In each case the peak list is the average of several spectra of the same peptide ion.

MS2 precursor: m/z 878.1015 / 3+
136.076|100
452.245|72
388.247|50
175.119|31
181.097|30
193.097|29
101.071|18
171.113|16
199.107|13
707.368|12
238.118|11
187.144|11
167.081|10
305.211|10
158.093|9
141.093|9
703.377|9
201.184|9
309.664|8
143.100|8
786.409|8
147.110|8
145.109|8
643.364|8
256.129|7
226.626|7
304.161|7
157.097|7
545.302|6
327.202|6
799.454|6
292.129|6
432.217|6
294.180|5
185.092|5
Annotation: 175.119 y1 +R; 304.161 y2 +E; 432.217 y3 +Q; 545.302 y4 +L; 703.377 y6 +GT; 452.245 b1 +(+304.21)-M(+15.99); 707.368 b4 +PSA; 158.093 y1-NH3; 786.409 y7-CH4SO; 643.364 b4-CH4SO; 799.454 b6-CH4SO; 157.097 VG internal; 167.081 PS-H2O internal; 171.113 AV internal; 181.097 PT-H2O internal; 185.092 PS internal; 199.107 PT internal; 238.118 PSA-H2O internal; 256.129 PSA internal; 292.129 YQ internal; 101.071 imm(Q); 136.076 imm(Y); 305.211 intact tag
Assignment: (+304.21)-M(+15.99)PSAVGYQPTLSTEM(+15.99)GTLQER - highly likely
Modifications: an iTRAQ 8-plex tag on the N-terminus, oxidation on M1 and oxidation on M15 | Formula: C104[13C]7H182N29[15N]O39S2 | Matched intensity: 72% | Bond coverage: 7 of 20 | From protein: ATP synthase subunit beta, chloroplastic (atpB, P19366) | Residues: 292-312 | Protein's organism: Arabidopsis thaliana

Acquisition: Taxonomy: Arabidopsis thaliana. The technique used to fragment the peptides was HCD.